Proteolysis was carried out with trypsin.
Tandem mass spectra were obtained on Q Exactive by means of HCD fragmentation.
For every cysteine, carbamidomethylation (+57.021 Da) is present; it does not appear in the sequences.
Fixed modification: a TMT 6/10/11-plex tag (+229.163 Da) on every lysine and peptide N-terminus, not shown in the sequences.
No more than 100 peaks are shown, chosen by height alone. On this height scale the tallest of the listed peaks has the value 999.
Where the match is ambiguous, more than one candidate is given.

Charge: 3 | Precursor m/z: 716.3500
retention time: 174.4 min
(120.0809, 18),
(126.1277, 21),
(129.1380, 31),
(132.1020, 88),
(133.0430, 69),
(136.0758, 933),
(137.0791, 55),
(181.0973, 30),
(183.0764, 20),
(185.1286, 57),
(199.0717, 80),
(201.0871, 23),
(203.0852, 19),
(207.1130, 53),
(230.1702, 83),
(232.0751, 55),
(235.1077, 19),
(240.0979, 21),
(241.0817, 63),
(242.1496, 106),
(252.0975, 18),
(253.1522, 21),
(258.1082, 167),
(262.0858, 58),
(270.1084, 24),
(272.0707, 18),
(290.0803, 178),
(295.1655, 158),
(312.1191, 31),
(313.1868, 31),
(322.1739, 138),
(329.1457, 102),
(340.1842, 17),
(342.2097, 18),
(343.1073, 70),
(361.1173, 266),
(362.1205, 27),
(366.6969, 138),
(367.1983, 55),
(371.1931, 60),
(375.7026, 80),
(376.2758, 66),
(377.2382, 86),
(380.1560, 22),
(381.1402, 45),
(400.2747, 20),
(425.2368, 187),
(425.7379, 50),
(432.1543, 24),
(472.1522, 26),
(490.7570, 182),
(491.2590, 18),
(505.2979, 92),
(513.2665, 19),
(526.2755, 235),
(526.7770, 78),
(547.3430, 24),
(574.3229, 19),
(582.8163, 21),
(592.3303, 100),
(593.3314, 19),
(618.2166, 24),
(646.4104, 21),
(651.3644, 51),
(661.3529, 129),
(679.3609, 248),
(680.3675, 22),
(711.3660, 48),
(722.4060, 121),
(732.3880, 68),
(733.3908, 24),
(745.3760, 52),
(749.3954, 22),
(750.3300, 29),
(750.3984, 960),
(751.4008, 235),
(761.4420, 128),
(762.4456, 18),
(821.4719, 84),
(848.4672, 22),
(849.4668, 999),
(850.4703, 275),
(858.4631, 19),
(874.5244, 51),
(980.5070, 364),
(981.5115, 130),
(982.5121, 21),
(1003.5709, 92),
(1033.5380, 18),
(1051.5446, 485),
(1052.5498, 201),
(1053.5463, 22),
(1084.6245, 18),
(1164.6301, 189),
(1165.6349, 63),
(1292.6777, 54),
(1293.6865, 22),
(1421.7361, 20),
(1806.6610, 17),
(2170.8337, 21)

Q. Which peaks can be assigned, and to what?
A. 132.10 [y1], 295.17 [y2], 377.24 [b1], 505.30 [b2], 592.33 [b3], 679.36 [b4], 750.40 [b5], 849.47 [b6], 980.51 [b7], 1051.54 [b8], 1164.63 [b9], 1292.68 [b10], 1421.74 [b11], 574.32 [b3-H2O], 661.35 [b4-H2O], 732.39 [b5-H2O], 1033.54 [b8-H2O], 651.36 [a4], 722.41 [a5], 821.47 [a6], 183.08 [internal-EA-H2O], 185.13 [internal-AL], 201.09 [internal-EA], 203.09 [internal-MA], 207.11 [internal-AY-CO], 232.08 [internal-AC], 235.11 [internal-AY], 240.10 [internal-QE-H2O], 242.15 [internal-LQ], 258.11 [internal-QE], 262.09 [internal-CE-CO], 272.07 [internal-CE-H2O], 290.08 [internal-CE], 313.19 [internal-ALQ], 329.15 [internal-QEA], 343.11 [internal-EAC-H2O], 361.12 [internal-EAC], 371.19 [internal-LQE], 432.15 [internal-ACEA], 120.08 [imm F], 133.04 [imm C(cam)], 136.08 [imm Y], 230.17 [whole tag], 126.13 [reporter], 129.14 [reporter], 137.08 [imm Y M+1], 362.12 [internal-EAC M+1], 593.33 [b3 M+1], 680.37 [b4 M+1], 733.39 [b5-H2O M+1], 751.40 [b5 M+1], 850.47 [b6 M+1], 981.51 [b7 M+1], 982.51 [b7 M+2], 1052.55 [b8 M+1], 1053.55 [b8 M+2], 1165.63 [b9 M+1], 1293.69 [b10 M+1]

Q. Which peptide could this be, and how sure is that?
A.
1. FQSSAVMALQEACEAYL (near certain, 99%)

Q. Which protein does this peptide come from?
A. Histone H3.1 (H3C1, P68431), residues 85 to 101.